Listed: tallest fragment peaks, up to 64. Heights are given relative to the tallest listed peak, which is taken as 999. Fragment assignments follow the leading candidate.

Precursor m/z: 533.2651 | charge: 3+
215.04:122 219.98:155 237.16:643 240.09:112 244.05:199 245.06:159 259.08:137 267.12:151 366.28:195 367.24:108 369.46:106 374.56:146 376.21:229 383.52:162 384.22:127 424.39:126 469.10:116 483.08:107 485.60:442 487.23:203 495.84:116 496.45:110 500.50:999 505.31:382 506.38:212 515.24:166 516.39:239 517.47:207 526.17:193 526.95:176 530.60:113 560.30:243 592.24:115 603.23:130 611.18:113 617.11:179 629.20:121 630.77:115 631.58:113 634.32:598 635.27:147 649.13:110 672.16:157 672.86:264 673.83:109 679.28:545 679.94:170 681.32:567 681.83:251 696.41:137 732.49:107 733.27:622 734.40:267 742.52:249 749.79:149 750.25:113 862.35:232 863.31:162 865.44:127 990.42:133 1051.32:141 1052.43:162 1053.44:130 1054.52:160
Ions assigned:
376.21  y3 +SNR
505.31  y4 +E
634.32  y5 +E
733.27  y6 +V
862.35  y7 +E
990.42  y8 +K
495.84  y8^2
560.30  y9^2 +E
617.11  y10^2 +L
681.32  y11^2 +E
749.79  y12^2 +H
500.50  y12^3
237.16  b2 +VH
366.28  b3 +E
865.44  b7
424.39  b7-H2O^2
635.27  y5+i
734.40  y6+i
863.31  y7+i
Top hit: VHELEKEVEESNR
Certainty: 0.99
Elemental formula: C66H108N20O26
Mass error: -0.6 ppm
Share of listed intensity explained: 45%
Bond coverage: 10 of 12
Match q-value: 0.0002
Residues whose order the peaks leave open: S11-R13

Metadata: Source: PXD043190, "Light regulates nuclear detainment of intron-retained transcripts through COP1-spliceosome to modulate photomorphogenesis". The sample was obtained from Arabidopsis thaliana. Experimental condition: genotype: DCS5 overexpression (YFP tag); treatment: immunoprecipitation bait DCS5 (YFP tag). Proteins were subjected to digestion with trypsin. Acquisition: HCD on Orbitrap Fusion. MS2 resolution: low (0.5 m/z tolerance).